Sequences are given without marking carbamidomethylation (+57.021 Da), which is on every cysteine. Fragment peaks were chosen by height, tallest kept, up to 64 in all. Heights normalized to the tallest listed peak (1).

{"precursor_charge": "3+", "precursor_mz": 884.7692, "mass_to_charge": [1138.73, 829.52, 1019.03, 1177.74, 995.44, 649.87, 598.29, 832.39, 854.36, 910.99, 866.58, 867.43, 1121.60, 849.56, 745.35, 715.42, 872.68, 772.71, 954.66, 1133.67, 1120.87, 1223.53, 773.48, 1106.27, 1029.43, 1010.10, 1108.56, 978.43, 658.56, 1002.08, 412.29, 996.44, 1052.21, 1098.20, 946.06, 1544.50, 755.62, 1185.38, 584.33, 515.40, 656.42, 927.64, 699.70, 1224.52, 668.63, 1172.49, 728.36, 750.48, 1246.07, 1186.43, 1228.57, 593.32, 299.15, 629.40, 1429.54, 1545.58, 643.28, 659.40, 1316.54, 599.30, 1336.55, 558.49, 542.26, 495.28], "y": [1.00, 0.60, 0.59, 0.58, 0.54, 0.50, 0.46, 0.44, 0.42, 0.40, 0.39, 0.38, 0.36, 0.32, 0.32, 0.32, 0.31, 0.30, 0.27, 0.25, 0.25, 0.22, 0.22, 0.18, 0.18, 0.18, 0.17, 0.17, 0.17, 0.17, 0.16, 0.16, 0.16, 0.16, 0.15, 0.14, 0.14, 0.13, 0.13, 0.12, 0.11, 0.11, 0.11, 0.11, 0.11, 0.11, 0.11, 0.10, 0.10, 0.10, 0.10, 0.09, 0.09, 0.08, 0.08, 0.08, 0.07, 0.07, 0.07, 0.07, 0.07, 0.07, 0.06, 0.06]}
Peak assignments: 299.15 = y2 | 412.29 = y3 | 598.29 = y4 | 745.35 = y5 | 832.39 = y6 | 995.44 = y7 | 1108.56 = y8 | 1223.53 = y9 | 1336.55 = y10 | 1029.43 = b11 | 515.40 = b11++ | 1316.54 = b14 | 1429.54 = b15 | 715.42 = b15++ | 772.71 = b16++ | 829.52 = b17++ | 910.99 = b18++ | 954.66 = b19++ | 1120.87 = b21++ | 1177.74 = b22++ | 728.36 = y5-NH3 | 978.43 = y7-NH3 | 593.32 = b13-H2O++ | 649.87 = b14-H2O++ | 1019.03 = b20-H2O++ | 599.30 = y4 isotope | 996.44 = y7 isotope | 1224.52 = y9 isotope
Proposed sequence: ATGATQQDANASSLLDIYSFWLNR(+10)
Assignment confidence: 0.99
Competing matches: nothing close
Modified residues: a heavy SILAC label on R24 | Mass error: +0.1 ppm | Bond coverage: 10 of 23 | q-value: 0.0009 | Protein: Isoform 3 of Nucleolar and coiled-body phosphoprotein 1 (NOLC1, Q14978-3) | Location: 37-60 | Protein's organism: Homo sapiens

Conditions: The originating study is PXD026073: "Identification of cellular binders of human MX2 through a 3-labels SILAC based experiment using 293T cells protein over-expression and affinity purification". The sample derives from Homo sapiens. Recorded for this sample: strain: 293T; material: cell lysate; extract: streptavidin affinity purification. For digestion, trypsin was used. The spectra were recorded on LTQ Orbitrap Velos. Fragment m/z values are accurate only to about 0.5.